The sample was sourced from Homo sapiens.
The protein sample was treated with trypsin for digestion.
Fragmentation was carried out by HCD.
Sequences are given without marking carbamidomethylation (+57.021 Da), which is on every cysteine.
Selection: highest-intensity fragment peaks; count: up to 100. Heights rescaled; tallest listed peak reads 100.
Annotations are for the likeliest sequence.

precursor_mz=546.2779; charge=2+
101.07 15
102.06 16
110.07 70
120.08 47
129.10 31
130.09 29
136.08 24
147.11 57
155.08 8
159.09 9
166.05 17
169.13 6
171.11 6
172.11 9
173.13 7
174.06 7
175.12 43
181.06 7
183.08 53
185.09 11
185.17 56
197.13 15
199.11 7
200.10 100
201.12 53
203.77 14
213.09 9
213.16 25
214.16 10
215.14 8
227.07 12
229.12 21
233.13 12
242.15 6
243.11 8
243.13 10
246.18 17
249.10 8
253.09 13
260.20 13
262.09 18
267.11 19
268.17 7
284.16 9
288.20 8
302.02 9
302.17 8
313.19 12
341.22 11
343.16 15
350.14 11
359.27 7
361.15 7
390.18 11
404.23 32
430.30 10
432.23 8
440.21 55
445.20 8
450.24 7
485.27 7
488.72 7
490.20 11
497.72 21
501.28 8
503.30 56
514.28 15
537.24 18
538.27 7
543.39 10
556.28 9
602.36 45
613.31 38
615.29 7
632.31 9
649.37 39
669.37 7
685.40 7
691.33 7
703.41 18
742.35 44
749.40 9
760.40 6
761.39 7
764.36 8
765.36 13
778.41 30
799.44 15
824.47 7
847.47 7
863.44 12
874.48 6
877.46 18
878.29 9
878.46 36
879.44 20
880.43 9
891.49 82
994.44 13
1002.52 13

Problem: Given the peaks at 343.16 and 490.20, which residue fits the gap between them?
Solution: Between the peaks lies a gap of 147.04, matching methionine (M) with oxidation, for which the residue mass is 147.04.

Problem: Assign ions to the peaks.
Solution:
y1+ +R	175.12
y4+ +SAA	404.23
y5+ +V	503.30
y6+ +V	602.36
y7+ +M[+15.9949]	749.40
y8+ +N	863.44
y8++	432.23
b2+ +DL	229.12
b3+ +N	343.16
b4+ +M[+15.9949]	490.20
y7-CH4SO+	685.40
y8-CH4SO+	799.44
a2+	201.12
precursor-CH4SO++	514.28

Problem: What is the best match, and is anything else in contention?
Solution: DLNM[+15.9949]VVSAAR
Confidence: firm, 99%
Runners-up: n/a